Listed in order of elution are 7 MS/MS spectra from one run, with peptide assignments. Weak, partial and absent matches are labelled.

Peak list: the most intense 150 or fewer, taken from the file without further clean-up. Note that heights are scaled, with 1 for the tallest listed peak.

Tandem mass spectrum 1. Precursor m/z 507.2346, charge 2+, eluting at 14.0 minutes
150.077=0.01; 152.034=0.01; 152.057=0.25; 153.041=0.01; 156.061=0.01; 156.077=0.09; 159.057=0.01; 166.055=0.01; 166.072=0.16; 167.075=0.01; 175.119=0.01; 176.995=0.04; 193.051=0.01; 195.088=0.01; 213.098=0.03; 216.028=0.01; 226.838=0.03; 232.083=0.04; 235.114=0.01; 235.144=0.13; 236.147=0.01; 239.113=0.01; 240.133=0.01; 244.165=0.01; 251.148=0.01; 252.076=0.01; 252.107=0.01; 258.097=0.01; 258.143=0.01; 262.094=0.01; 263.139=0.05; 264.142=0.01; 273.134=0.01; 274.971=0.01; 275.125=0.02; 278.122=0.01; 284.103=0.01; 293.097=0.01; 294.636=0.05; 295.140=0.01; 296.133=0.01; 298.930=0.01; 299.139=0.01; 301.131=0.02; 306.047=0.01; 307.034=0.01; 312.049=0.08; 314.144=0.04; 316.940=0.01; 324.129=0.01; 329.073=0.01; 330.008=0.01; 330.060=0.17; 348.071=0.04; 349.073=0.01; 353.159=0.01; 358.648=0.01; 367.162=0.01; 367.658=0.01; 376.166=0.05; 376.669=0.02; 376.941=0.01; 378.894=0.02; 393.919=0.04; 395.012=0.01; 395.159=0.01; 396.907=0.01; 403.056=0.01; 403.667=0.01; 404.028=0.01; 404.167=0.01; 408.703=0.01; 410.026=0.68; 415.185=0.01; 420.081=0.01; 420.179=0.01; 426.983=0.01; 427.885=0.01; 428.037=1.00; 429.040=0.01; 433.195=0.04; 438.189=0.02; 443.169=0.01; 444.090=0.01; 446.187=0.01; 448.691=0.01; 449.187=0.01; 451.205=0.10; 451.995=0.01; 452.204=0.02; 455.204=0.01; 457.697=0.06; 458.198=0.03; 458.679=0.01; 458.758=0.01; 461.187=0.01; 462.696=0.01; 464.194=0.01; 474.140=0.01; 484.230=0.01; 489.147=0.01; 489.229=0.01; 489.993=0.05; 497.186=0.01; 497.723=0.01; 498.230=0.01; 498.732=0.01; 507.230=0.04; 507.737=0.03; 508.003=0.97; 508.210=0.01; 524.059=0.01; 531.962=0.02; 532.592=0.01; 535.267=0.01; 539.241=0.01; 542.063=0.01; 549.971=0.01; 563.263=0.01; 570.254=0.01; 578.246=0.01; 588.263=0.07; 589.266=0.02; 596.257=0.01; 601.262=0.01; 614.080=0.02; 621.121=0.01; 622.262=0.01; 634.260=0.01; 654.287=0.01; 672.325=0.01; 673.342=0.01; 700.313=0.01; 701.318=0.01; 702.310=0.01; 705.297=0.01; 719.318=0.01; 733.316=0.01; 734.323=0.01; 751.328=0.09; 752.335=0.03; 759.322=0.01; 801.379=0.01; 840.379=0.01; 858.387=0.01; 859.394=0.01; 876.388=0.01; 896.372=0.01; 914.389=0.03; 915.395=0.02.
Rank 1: VYYHHTGH
Conf.: very high, 99%
What each peak is: 235.144 = a2 | 451.205 = y4 | 156.077 = y1 | 751.328 = y6 | 588.263 = y5 | 457.697 = y7^2+ | 376.166 = y6^2+ | 294.636 = y5^2+ | 263.139 = b2 | 507.230 = precursor^2+ | 314.144 = y3 | 433.195 = y4-H2O | 213.098 = y2 | 458.198 = y7^2+ M+1 | 914.389 = y7 | 752.335 = y6 M+1 | 507.737 = precursor^2+ M+1 | 589.266 = y5 M+1 | 452.204 = y4 M+1 | 915.395 = y7 M+1 | 438.189 = YHH internal | 376.669 = y6^2+ M+1 | 498.230 = precursor-H2O^2+ | 296.133 = y3-H2O | 733.316 = y6-H2O | 570.254 = y5-H2O | 464.194 = YYH internal | 236.147 = a2 M+1 | 858.387 = b7 | 672.325 = a5 | 563.263 = b4 | 195.088 = y2-H2O | 448.691 = y7-H2O^2+ | 535.267 = a4 | 859.394 = b7 M+1 | 840.379 = b7-H2O | 700.313 = b5 | 295.140 = y5^2+ M+1 | 734.323 = y6-H2O M+1 | 896.372 = y7-H2O | 367.162 = y6-H2O^2+ | 498.732 = precursor-H2O^2+ M+1 | 264.142 = b2 M+1 | 701.318 = b5 M+1

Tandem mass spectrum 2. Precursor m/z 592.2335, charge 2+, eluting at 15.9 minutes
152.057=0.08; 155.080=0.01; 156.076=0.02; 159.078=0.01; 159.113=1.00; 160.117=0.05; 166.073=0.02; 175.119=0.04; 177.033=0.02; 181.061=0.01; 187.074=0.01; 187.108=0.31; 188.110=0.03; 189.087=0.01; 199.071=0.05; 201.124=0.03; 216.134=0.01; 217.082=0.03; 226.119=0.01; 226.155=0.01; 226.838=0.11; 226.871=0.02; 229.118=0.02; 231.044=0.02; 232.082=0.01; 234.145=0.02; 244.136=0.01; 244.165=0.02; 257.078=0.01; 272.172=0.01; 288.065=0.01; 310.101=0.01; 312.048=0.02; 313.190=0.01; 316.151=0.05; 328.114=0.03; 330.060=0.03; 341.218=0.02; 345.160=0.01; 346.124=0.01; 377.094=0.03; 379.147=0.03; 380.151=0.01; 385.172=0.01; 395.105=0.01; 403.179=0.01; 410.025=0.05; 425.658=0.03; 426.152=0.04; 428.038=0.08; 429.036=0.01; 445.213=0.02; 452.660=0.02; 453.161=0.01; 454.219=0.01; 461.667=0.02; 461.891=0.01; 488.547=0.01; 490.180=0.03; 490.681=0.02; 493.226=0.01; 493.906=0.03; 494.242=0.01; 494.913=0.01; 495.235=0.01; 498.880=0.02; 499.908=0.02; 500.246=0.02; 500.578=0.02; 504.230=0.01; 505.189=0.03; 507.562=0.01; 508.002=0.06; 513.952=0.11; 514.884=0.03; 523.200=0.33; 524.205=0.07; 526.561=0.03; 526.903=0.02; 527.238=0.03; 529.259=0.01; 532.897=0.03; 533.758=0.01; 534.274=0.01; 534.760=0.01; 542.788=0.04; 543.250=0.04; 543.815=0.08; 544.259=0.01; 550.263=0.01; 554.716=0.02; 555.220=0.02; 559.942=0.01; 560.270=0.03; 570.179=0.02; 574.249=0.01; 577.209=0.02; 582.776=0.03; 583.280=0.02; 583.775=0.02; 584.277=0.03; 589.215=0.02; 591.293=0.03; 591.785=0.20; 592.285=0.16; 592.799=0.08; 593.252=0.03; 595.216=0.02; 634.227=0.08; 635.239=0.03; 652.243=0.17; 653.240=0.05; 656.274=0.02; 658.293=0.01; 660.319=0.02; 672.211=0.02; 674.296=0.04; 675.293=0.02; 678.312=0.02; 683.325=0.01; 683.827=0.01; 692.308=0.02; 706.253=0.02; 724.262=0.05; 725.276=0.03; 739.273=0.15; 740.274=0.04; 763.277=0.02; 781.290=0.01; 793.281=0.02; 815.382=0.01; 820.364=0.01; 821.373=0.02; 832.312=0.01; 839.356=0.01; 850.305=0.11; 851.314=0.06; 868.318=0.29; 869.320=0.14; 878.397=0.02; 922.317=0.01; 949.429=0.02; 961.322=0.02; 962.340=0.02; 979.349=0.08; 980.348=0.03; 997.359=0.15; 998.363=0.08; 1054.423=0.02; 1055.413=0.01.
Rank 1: SVESEPC[Glutathione]K
Conf.: high, 90%
What each peak is: 159.113 = a2 | 187.108 = b2 | 868.318 = y5 | 652.243 = y3 | 997.359 = y6 | 869.320 = y5 M+1 | 850.305 = y5-H2O | 998.363 = y6 M+1 | 979.349 = y6-H2O | 851.314 = y5-H2O M+1 | 316.151 = b3 | 199.071 = ES-H2O internal | 160.117 = a2 M+1 | 426.152 = y5-NH3^2+ | 201.124 = VE-CO internal | 980.348 = y6-H2O M+1 | 425.658 = y5-H2O^2+ | 217.082 = ES internal | 328.114 = ESE-H2O internal | 490.180 = y6-H2O^2+ | 188.110 = b2 M+1 | 763.277 = y4-H2O | 490.681 = y6-H2O^2+ M+1 | 229.118 = VE internal | 189.087 = ES-CO internal | 781.290 = y4 | 403.179 = b4 | 346.124 = ESE internal | 385.172 = b4-H2O

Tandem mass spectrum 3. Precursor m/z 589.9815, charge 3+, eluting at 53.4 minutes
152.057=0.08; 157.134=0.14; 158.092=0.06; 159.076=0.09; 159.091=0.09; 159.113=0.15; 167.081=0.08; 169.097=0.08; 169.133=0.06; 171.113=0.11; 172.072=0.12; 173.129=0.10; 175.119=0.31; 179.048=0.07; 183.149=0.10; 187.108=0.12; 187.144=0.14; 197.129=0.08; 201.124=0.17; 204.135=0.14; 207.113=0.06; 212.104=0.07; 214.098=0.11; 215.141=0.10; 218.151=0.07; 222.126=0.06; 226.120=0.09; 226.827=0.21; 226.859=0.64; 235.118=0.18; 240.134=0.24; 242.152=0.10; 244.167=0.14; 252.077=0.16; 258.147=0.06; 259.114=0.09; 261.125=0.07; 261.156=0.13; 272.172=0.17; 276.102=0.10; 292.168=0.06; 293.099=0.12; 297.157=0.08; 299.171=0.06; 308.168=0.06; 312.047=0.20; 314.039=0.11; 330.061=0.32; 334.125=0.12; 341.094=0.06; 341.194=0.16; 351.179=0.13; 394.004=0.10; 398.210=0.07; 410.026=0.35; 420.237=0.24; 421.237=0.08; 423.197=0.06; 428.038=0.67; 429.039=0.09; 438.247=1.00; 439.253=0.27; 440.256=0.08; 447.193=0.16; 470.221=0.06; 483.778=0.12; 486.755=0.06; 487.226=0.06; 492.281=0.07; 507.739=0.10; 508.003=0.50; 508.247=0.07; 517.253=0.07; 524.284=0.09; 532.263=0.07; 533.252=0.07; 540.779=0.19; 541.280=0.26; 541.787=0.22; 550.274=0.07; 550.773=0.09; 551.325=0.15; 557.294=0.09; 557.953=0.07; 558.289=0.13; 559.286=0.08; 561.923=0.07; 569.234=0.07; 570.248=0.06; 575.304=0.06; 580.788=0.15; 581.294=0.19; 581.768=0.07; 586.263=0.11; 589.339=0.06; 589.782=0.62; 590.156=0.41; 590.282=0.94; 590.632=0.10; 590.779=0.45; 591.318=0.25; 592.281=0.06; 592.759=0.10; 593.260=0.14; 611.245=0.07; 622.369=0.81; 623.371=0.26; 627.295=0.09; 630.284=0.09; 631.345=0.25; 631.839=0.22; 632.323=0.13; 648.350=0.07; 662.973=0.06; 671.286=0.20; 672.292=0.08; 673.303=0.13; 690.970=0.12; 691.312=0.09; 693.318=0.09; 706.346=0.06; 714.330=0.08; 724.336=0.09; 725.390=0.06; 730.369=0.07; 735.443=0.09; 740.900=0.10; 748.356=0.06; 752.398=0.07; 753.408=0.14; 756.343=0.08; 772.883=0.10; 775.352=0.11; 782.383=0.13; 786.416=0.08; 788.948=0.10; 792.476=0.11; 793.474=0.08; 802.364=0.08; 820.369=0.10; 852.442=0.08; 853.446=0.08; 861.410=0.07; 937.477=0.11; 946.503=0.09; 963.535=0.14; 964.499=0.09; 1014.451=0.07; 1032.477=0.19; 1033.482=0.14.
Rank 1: EKMGSTGIGNGIAIPHGK picked at isotope +1
Conf.: very high, 99%
What each peak is: 438.247 = y4 | 622.369 = y6 | 439.253 = y4 M+1 | 623.371 = y6 M+1 | 240.134 = b2-H2O | 420.237 = y4-H2O | 1032.477 = b11 | 341.194 = y3 | 551.325 = y5 | 963.535 = y10 | 1033.482 = b11 M+1 | 204.135 = y2 | 673.303 = b7-H2O | 187.108 = y2-NH3 | 792.476 = y8 | 242.152 = GIA internal | 276.102 = MGS internal | 507.739 = b11-H2O^2+ | 735.443 = y7 | 946.503 = y10-NH3 | 440.256 = y4 M+2 | 793.474 = y8 M+1 | 421.237 = y4-H2O M+1 | 861.410 = b9 | 1014.451 = b11-H2O | 258.147 = b2

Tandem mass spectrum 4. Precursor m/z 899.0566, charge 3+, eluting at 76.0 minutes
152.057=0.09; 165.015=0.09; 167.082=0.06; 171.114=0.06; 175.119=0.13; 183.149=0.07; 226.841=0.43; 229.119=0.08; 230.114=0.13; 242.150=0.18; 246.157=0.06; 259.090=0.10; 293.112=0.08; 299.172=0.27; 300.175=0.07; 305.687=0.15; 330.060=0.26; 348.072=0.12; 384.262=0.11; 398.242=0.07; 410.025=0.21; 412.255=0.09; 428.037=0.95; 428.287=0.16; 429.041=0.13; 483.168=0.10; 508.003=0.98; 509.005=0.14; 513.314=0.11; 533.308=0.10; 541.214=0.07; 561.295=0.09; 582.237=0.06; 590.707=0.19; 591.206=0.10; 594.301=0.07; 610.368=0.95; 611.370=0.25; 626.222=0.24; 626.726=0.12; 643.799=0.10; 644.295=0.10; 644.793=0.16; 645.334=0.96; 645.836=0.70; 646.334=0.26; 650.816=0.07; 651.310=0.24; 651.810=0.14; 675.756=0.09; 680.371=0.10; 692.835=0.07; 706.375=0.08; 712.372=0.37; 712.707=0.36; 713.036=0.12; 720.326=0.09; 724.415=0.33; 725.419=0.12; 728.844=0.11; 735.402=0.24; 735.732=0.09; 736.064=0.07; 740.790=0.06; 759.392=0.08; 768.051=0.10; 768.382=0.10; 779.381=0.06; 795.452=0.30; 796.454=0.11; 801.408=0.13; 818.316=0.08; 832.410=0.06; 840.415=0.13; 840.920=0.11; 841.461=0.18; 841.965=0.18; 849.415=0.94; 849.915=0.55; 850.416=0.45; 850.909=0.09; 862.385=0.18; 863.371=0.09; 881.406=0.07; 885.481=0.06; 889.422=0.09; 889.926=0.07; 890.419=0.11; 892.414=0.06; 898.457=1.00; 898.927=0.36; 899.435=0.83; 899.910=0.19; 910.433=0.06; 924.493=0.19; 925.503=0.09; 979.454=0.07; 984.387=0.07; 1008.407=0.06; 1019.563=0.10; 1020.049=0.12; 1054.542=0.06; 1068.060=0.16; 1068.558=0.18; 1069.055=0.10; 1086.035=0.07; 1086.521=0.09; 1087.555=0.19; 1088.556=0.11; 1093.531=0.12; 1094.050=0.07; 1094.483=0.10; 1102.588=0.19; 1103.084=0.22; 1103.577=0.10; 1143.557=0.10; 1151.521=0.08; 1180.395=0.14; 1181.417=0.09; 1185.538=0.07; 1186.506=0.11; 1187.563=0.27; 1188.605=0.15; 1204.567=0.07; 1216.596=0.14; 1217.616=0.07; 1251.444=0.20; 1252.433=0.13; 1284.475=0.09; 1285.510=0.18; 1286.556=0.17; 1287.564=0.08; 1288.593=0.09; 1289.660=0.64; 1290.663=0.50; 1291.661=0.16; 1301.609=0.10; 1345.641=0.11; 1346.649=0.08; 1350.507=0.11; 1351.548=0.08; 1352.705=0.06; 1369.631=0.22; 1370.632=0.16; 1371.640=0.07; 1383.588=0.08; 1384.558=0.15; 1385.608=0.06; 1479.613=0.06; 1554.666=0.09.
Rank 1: C[Glutathione]HEEAYAAAVEEYEANPPAVAR
Conf.: moderate, 80%
What each peak is: 610.368 = y6 | 724.415 = y7 | 795.452 = y8 | 611.370 = y6 M+1 | 626.222 = b9^2+ | 1251.444 = b9 | 1087.555 = y10 | 924.493 = y9 | 590.707 = b8^2+ | 242.150 = AAV internal | 305.687 = y6^2+ | 1180.395 = b8 | 1216.596 = y11 | 175.119 = y1 | 725.419 = y7 M+1 | 626.726 = b9^2+ M+1 | 1345.641 = y12 | 796.454 = y8 M+1 | 1088.556 = y10 M+1 | 1350.507 = b10 | 513.314 = y5 | 591.206 = b8^2+ M+1 | 925.503 = y9 M+1 | 675.756 = b10^2+ | 1346.649 = y12 M+1 | 246.157 = y2

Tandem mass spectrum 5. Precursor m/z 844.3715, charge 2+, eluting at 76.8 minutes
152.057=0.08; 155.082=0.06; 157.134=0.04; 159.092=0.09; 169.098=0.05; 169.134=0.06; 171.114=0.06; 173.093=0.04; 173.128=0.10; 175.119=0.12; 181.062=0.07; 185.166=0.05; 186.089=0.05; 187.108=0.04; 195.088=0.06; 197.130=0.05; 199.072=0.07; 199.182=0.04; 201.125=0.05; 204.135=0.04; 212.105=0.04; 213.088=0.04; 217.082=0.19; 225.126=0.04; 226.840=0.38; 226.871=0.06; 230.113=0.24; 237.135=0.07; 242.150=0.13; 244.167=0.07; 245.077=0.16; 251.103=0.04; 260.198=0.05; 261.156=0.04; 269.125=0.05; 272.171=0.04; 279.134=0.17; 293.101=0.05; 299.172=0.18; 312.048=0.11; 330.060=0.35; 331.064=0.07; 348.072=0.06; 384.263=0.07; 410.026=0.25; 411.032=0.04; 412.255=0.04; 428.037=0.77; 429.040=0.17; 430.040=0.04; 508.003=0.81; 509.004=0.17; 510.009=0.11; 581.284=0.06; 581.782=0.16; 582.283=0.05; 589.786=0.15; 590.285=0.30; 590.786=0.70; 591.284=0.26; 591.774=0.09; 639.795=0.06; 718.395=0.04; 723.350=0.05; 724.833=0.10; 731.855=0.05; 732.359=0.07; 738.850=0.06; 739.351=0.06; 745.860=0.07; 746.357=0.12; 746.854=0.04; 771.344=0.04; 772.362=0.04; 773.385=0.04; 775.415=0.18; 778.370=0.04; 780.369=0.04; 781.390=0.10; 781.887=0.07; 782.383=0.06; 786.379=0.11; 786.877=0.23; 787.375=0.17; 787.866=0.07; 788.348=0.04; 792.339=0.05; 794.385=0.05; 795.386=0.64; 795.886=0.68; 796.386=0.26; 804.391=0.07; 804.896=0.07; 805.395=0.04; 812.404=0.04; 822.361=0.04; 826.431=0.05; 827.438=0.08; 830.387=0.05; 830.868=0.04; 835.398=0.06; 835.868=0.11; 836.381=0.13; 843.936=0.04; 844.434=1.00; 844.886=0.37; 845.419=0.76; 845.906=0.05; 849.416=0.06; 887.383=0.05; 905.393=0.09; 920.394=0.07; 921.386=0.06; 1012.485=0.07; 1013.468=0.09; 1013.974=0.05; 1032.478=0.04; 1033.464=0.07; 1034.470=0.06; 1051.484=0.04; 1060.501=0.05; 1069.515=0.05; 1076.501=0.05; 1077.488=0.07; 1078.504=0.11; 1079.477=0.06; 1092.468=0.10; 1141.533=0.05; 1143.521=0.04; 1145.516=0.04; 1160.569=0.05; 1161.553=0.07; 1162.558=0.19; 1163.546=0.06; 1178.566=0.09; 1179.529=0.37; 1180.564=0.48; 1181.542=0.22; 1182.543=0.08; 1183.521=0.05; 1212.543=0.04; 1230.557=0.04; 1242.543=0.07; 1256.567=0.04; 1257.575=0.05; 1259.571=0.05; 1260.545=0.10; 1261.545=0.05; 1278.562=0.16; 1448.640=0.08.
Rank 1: PGNYDEYMTAATQAR
Conf.: low, 50%
What each peak is: 175.119 = y1 | 835.868 = precursor-NH3^2+ | 1012.485 = y9 | 155.082 = b2 | 849.416 = y8 | 269.125 = b3 | 1257.575 = y11 M+1 | 1141.533 = y10 | 1256.567 = y11 | 718.395 = y7

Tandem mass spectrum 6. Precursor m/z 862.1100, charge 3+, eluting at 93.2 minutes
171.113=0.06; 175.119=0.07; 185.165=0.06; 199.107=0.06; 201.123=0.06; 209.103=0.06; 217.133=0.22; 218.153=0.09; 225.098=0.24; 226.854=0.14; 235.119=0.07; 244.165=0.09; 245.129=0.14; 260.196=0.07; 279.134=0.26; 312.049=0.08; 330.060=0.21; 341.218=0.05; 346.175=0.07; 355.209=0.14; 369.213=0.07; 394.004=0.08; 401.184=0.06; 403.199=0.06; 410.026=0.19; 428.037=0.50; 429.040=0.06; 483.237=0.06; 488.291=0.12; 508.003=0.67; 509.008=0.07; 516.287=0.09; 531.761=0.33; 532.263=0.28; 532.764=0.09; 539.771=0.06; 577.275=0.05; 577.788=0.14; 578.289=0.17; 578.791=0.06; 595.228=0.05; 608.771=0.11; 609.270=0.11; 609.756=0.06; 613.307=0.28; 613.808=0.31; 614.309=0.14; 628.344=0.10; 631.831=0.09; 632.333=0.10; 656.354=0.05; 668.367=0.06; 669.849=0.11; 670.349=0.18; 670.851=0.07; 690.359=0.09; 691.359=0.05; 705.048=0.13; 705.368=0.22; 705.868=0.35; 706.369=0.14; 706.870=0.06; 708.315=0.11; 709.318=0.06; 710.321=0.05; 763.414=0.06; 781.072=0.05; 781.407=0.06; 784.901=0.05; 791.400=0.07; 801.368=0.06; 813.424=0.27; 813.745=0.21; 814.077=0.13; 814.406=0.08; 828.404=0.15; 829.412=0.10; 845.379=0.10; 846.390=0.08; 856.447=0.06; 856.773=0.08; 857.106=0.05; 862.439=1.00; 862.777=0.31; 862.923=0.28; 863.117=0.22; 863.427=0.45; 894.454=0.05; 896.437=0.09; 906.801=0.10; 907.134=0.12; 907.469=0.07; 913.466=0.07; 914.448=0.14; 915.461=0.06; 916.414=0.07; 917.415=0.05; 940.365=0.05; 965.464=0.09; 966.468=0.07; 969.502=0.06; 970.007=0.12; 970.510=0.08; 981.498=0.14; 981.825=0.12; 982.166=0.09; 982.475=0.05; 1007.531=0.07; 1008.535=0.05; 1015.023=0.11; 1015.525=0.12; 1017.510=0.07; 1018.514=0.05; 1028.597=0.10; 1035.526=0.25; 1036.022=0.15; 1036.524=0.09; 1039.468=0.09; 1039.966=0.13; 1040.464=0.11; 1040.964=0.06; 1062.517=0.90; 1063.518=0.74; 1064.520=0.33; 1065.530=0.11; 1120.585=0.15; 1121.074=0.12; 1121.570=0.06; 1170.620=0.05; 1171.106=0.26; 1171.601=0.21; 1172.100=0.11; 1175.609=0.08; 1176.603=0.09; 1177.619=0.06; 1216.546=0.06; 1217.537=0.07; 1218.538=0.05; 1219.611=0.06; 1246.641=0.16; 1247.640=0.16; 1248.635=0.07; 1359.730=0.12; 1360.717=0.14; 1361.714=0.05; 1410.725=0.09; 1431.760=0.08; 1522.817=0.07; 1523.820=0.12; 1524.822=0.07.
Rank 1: FPTGIMLEQHAIAIPHC[Carbamidomethyl]EAIHAK
Conf.: very high, 99%
What each peak is: 1062.517 = y9 | 1063.518 = y9 M+1 | 705.868 = b13^2+ M+1 | 1064.520 = y9 M+2 | 531.761 = y9^2+ | 613.808 = b11^2+ M+1 | 532.263 = y9^2+ M+1 | 613.307 = b11^2+ | 705.368 = b13^2+ | 217.133 = a2 | 578.289 = b10^2+ M+1 | 1247.640 = y11 M+1 | 1246.641 = y11 | 828.404 = y7 | 706.369 = b13^2+ M+2 | 245.129 = b2 | 614.309 = b11^2+ M+2 | 577.788 = b10^2+ | 355.209 = y3 | 970.007 = y17^2+ M+1 | 1523.820 = b14 M+1 | 1359.730 = y12 | 488.291 = a5 | 708.315 = PHC[Carbamidomethyl]EAI internal | 669.849 = b12^2+ | 1065.530 = y9 M+3 | 829.412 = y7 M+1 | 532.764 = y9^2+ M+2 | 516.287 = b5 | 1176.603 = y10 M+1 | 218.153 = y2 | 965.464 = y8 | 1175.609 = y10 | 970.510 = y17^2+ M+2 | 369.213 = PTGI internal | 966.468 = y8 M+1 | 1522.817 = b14 | 346.175 = b3 | 1017.510 = b9 | 1524.822 = b14 M+2 | 1248.635 = y11 M+2 | 856.447 = precursor-NH3^3+ | 578.791 = b10^2+ M+2 | 403.199 = b4 | 1219.611 = b22^2+ | 706.870 = b13^2+ M+3 | 201.123 = y2-NH3 | 483.237 = y8^2+ | 969.502 = y17^2+ | 668.367 = y6 | 709.318 = PHC[Carbamidomethyl]EAI internal M+1 | 1018.514 = b9 M+1 | 595.228 = PHC[Carbamidomethyl]EA internal

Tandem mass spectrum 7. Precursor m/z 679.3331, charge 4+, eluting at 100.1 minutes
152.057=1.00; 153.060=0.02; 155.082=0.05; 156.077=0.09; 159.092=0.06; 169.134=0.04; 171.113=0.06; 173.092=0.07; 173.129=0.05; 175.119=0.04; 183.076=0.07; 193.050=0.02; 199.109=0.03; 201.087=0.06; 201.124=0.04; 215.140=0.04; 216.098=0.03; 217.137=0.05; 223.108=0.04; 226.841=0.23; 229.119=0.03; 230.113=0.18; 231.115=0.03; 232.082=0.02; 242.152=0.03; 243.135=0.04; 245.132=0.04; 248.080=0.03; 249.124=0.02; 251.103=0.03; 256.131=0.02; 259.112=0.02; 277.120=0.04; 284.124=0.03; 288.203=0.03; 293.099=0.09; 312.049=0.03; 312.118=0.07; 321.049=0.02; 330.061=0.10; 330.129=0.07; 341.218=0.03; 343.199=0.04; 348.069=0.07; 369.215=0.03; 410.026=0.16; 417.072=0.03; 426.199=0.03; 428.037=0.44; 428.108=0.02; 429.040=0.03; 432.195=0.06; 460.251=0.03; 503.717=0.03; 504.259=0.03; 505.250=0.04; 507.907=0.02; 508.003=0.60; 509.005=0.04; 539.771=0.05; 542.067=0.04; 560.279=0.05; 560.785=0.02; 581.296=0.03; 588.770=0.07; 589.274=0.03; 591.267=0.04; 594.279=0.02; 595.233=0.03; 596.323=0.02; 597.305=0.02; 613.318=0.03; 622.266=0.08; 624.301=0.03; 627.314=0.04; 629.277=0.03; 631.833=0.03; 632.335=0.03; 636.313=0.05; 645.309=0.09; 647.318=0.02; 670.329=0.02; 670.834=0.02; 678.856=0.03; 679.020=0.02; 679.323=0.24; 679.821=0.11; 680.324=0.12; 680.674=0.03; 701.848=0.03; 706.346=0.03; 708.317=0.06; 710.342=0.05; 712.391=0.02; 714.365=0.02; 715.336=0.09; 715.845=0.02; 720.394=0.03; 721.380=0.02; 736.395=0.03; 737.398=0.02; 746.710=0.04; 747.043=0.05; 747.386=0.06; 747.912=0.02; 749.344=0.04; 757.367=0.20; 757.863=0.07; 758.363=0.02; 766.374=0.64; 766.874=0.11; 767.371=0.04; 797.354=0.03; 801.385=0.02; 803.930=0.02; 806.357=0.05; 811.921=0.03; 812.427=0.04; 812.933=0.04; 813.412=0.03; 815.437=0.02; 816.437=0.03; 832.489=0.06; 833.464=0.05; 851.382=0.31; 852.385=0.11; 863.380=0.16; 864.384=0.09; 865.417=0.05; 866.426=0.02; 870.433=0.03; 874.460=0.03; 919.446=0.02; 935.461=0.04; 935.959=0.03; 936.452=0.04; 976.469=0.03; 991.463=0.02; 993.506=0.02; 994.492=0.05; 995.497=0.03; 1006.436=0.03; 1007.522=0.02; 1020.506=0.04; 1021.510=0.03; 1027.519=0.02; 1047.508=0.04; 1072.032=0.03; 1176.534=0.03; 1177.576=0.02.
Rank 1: EAEFPTGIMLEQHAIAIPHC[Carbamidomethyl]EAIH
Conf.: high, 90%
What each peak is: 863.380 = y7 | 864.384 = y7 M+1 | 156.077 = y1 | 330.129 = b3 | 173.092 = a2 | 183.076 = b2-H2O | 312.118 = b3-H2O | 432.195 = y7^2+ | 201.087 = b2 | 747.043 = y20^3+ M+1 | 1020.506 = y18^2+ | 1047.508 = y9 | 746.710 = y20^3+ | 935.461 = y16^2+ | 976.469 = y8 | 629.277 = y5 | 935.959 = y16^2+ M+1 | 714.365 = y19^3+

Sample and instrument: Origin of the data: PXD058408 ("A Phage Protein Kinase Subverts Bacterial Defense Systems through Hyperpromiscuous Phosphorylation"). The biological source of the sample is Escherichia coli. The study asks how the T7 phage kinase (T7K, gene 0.7) counteracts bacterial defences, using phosphoproteomics of E. coli infected with wild-type T7 and kinase mutants, other phages, or carrying defence systems. The design includes uninfected controls, kinase knockout and catalytic-dead T7 mutants, time courses, and three biological replicates per infection state. The sample: material: cells. Peptides were generated by digestion with trypsin. Dissociation method: HCD.